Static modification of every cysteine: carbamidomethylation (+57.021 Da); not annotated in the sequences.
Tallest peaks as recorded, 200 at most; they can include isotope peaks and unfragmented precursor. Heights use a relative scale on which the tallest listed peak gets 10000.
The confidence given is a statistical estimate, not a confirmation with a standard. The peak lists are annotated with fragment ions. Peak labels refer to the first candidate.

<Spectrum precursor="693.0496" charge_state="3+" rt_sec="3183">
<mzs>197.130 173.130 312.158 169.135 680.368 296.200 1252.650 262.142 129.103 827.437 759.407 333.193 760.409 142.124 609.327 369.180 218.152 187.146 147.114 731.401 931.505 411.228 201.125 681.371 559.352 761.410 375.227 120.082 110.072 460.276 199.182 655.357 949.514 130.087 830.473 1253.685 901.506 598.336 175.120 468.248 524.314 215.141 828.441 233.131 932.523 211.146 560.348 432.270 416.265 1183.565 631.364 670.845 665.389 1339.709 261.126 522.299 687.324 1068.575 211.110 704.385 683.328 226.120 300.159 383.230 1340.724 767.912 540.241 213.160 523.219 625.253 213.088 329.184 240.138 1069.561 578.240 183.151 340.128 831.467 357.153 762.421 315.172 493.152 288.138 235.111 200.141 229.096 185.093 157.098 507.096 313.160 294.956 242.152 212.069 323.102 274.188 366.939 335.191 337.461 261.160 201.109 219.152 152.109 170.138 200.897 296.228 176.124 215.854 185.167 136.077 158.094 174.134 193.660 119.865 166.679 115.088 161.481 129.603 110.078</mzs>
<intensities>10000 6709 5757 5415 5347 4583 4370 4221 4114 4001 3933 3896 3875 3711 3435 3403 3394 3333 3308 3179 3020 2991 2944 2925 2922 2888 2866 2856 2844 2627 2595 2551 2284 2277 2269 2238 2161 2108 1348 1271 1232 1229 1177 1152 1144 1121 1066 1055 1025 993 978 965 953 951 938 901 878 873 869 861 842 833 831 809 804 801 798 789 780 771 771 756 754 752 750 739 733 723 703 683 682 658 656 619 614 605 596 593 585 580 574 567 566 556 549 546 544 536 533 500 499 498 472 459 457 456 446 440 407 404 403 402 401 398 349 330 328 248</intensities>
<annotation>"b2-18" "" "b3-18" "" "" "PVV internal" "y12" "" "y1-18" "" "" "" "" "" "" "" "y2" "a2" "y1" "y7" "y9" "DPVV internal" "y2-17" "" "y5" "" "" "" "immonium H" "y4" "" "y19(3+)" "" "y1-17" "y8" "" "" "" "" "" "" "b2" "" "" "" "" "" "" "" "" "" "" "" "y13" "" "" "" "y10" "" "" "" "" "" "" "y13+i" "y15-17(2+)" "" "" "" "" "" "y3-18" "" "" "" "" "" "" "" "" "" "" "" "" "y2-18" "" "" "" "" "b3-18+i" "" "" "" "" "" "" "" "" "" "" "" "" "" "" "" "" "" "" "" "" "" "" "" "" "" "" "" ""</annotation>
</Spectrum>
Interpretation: ITDPVVLSPSHTVGDVLEAK [0.99]
Monoisotopic mass: 2076.1103 Da; Precursor error: +8.0 ppm; Cleavages seen: 12 of 19; Organism: Homo sapiens; Residues the ladder does not order: D3-L7, P9-S10, G14-D15, L17-E18

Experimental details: Species sampled: Homo sapiens. Fragmentation: HCD.